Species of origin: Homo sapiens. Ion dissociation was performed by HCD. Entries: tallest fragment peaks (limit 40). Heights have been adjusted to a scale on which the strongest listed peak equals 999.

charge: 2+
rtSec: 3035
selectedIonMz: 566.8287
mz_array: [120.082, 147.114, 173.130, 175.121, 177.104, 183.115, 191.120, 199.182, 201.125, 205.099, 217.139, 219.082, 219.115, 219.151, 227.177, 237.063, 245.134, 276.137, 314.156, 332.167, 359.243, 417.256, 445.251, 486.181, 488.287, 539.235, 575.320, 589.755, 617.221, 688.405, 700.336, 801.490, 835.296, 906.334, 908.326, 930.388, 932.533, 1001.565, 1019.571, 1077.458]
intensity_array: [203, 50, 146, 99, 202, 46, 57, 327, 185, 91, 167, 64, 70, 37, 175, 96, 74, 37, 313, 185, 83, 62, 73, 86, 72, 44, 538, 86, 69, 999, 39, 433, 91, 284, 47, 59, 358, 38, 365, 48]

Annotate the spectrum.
{"175.121": "y1 +R", "359.243": "y3 +AI", "488.287": "y4 +E", "575.320": "y5 +S", "688.405": "y6 +L", "801.490": "y7 +I", "932.533": "y8 +M", "1019.571": "y9 +S", "201.125": "b2 +IS", "332.167": "b3 +M", "445.251": "b4 +I", "183.115": "b2-H2O", "314.156": "b3-H2O", "173.130": "a2", "417.256": "a4", "199.182": "int. IL-CO", "217.139": "int. MI-CO", "219.082": "int. SM", "227.177": "int. IL", "245.134": "int. MI"}

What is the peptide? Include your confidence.
ISMILSEAIR - 0.99